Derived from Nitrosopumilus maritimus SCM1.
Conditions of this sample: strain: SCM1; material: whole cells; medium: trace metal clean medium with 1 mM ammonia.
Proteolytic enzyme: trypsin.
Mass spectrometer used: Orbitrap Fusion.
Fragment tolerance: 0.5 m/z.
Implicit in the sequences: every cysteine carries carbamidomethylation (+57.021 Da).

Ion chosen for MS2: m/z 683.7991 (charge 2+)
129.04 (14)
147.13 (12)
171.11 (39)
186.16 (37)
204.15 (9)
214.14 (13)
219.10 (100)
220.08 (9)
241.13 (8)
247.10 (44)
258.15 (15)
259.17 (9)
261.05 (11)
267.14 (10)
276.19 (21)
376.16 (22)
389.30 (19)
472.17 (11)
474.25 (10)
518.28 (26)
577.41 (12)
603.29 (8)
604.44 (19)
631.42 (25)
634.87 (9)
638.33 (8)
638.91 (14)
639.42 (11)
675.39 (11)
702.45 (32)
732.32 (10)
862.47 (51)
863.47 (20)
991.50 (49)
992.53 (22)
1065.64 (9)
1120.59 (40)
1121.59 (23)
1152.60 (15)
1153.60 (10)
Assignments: 129.04: y(1)-H2O | 147.13: y(1) | 219.10: a(2) | 247.10: b(2) | 258.15: y(2)-H2O | 276.19: y(2) | 376.16: b(3) | 389.30: y(3) | 518.28: y(4) | 631.42: y(5) | 702.45: y(6) | 862.47: y(7) | 863.47: y(7) 13C | 991.50: y(8) | 992.53: y(8) 13C | 1120.59: y(9) | 1121.59: y(9) 13C
Match: DMEECALEIEK (confidence 0.99)
Monoisotopic mass: 1365.5792 Da; Error: +3.2 ppm; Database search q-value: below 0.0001; From protein: Nucleotidyl transferase (Nmar_0843, A9A5M8); Species: Nitrosopumilus maritimus; Measured neutral mass: 1365.584 Da